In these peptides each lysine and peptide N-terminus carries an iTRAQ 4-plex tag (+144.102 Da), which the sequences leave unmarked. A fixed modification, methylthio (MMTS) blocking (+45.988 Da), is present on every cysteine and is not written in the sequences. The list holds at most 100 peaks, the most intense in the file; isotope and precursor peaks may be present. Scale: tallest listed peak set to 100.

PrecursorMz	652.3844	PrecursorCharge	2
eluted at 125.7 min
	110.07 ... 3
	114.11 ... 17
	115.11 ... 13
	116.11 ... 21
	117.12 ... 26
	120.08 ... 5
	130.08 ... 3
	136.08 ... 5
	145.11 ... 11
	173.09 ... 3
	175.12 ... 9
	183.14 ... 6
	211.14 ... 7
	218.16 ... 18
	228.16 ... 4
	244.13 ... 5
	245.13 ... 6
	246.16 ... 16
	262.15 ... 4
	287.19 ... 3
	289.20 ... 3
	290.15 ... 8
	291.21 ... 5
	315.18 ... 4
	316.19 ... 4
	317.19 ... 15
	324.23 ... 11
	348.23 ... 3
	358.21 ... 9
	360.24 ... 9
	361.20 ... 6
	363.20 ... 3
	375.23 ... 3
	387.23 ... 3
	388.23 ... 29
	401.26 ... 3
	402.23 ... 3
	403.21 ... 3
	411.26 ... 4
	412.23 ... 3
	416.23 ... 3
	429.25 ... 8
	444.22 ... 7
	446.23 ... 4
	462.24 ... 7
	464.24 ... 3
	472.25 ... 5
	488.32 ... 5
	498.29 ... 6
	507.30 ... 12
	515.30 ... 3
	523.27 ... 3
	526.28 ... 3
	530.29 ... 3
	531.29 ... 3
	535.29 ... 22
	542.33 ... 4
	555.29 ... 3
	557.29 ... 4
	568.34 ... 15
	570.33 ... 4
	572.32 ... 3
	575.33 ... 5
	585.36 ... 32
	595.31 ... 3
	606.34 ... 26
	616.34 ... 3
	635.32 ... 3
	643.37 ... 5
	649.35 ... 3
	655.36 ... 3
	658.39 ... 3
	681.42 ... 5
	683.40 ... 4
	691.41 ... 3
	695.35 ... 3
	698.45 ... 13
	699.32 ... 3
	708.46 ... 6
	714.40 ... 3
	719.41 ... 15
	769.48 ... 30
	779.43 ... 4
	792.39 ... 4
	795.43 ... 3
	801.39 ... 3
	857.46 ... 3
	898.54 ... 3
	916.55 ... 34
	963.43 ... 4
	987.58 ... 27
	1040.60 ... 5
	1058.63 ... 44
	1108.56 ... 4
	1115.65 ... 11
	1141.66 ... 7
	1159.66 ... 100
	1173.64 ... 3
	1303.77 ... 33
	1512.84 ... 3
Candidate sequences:
1. TAAFALPLLSR 99%
Modified residues: only the fixed ones
Share of listed intensity explained: 62%
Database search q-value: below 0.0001
Taxon: Acidithiobacillus ferrooxidans
Stretches of unproven order: none
Peaks accounted for:
1058.63	y10
916.55	y8
1303.77	prec
585.36	y5
769.48	y7
388.23	b3
987.58	y9
606.34	b5
117.12	tag reporter
535.29	b4
116.11	tag reporter
218.16	a1
114.11	tag reporter
246.16	b1
719.41	b6
568.34	y5-NH3
317.19	b2
698.45	y6
115.11	tag reporter
507.30	a4
324.23	int LPL
145.11	tag ion
175.12	y1
360.24	a3
358.21	y3-NH3
211.14	int LP
245.13	y2-NH3
681.42	y6-NH3
120.08	Imm-F
643.37	prec-H2O²⁺
1040.60	y10-H2O
488.32	y4
411.26	int PLLS
262.15	y2
289.20	a2
898.54	y8-H2O
375.23	y3

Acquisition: Organism of origin: Acidithiobacillus ferrooxidans ATCC 53993. Experimental condition: strain: ATCC 53993; material: cells; itraq mix: control (114), adapted to 100 mM CdSO4 (115), 60 min shock in 75 mM CdSO4 (116). The protein sample was treated with trypsin for digestion. Instrument for these spectra: TripleTOF 5600.